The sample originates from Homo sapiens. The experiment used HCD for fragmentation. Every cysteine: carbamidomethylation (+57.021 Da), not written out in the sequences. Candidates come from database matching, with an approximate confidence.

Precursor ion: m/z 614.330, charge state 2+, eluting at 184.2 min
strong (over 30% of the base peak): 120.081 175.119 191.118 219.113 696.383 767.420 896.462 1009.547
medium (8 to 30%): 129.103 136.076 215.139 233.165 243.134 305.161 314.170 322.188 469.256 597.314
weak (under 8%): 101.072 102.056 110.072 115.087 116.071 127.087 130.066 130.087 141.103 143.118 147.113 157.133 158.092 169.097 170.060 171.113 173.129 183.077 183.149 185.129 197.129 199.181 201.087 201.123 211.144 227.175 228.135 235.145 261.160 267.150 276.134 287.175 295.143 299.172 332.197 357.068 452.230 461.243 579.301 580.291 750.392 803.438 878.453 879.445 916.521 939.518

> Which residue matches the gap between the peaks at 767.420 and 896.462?
Measured gap 129.042 versus residue mass 129.043: a match to glutamate (E).

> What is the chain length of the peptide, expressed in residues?
Number of residues: 10.

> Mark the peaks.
[(101.072, "imm Q"), (102.056, "imm E"), (120.081, "imm F"), (143.118, "internal AV-CO"), (158.092, "y1-NH3"), (171.113, "internal AV"), (175.119, "y1"), (183.077, "internal EA-H2O"), (191.118, "a2"), (201.087, "internal EA"), (215.139, "internal LE-CO"), (219.113, "b2"), (228.135, "internal VQ"), (233.165, "internal FL-CO"), (243.134, "internal LE"), (261.160, "internal FL"), (267.150, "internal FF-CO"), (276.134, "internal QF"), (295.143, "internal FF"), (299.172, "internal AVQ"), (305.161, "y2-NH3"), (314.170, "internal LEA"), (322.188, "y2"), (332.197, "b3"), (452.230, "y3-NH3"), (461.243, "b4"), (469.256, "y3"), (579.301, "y4-H2O"), (580.291, "y4-NH3"), (597.314, "y4"), (696.383, "y5"), (750.392, "y6-NH3"), (767.420, "y6"), (878.453, "y7-H2O"), (879.445, "y7-NH3"), (896.462, "y7"), (1009.547, "y8")]

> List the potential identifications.
AFLEAVQFFR 99%

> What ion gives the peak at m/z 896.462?
It is y7 at m/z 896.462: the last 7 residues (EAVQFFR), charge 1+.

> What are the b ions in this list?
b2, b3 and b4.

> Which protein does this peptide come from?
Protein Niban 1 (NIBAN1, Q9BZQ8), residues 212 to 221.